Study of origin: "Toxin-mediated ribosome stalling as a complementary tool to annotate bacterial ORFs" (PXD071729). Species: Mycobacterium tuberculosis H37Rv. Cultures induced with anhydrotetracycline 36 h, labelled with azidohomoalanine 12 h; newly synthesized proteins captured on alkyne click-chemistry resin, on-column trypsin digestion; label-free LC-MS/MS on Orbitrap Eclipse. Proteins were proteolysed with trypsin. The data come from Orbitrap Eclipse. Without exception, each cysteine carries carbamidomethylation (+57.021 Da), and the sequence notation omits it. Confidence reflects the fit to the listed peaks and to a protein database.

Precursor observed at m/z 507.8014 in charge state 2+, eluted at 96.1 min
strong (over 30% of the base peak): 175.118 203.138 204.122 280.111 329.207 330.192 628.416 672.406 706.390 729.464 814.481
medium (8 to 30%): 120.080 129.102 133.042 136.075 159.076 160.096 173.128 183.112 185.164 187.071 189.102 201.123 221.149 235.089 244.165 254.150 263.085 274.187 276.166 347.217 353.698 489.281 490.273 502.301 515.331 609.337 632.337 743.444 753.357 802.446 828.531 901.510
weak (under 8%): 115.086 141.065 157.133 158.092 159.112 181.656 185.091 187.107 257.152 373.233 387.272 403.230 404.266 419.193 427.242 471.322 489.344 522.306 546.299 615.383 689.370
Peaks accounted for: 175.118 y1+; 274.187 y2+; 403.230 y3+; 502.301 y4+; 615.383 y5+; 672.406 y6+; 743.444 y7+; 814.481 y8+; 901.510 y9+; 201.123 b2+; 158.092 y1-NH3+; 183.112 b2-H2O+; 254.150 b3-H2O+; 173.128 a2+; 244.165 a3+
Proposed sequence: LSAAGLVEVR
Assignment confidence: 99%
Formula: C44H79N13O14 | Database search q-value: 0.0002 | Protein match: HTH-type transcriptional regulator Mce2R (mce2R, P9WMG5) | Residues: 58-67 | Protein's organism: Mycobacterium tuberculosis | Measured neutral mass: 1013.588 Da